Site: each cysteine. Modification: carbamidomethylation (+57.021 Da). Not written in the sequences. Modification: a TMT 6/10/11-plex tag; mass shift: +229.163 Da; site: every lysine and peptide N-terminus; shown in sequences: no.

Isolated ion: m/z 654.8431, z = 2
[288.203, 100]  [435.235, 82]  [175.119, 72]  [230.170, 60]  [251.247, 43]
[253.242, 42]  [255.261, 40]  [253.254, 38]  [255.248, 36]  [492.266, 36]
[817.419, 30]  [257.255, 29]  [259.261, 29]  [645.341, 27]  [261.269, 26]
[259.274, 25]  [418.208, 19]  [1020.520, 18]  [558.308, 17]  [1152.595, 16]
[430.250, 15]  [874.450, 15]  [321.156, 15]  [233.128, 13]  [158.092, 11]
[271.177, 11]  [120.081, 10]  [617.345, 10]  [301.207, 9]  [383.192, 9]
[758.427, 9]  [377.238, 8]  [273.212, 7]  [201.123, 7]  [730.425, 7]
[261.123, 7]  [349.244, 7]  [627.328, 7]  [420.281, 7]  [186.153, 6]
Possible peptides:
  FDPGLDPYR	probable, 95%
PTMs: only the fixed ones; Elemental formula: C58[13C]4H90N13[15N]O17; Matched intensity: 41%; Source protein: Uncharacterized protein (MGAL_10B013248, A0A8B6HHL6); Position in protein: 619-627; Measured neutral mass: 1307.672 Da; Order not shown by the fragments: P3-D6, P7-Y8
Identified fragments:
  175.12 y1
  435.24 y3
  817.42 y7
  377.24 b1
  492.27 b2
  874.45 b6
  158.09 y1-NH3
  321.16 y2-NH3
  418.21 y3-NH3
  645.34 y5-H2O
  349.24 a1
  383.19 int DPGL
  120.08 imm(F)
  230.17 whole tag

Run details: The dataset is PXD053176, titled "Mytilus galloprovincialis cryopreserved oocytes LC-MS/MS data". This one is from Mytilus galloprovincialis. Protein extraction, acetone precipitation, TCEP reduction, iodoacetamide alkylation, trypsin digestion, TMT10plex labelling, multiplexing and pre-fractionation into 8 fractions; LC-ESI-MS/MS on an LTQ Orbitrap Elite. Experimental condition: material: oocytes; multiplexed conditions: seawater control, DMSO 1.5 M, ethylene glycol 1.5 M, each cryoprotectant with flash freezing or monitored slow freezing; fraction: 3. Enzymatic digestion was performed using trypsin. Analysis was carried out on LTQ Orbitrap Elite.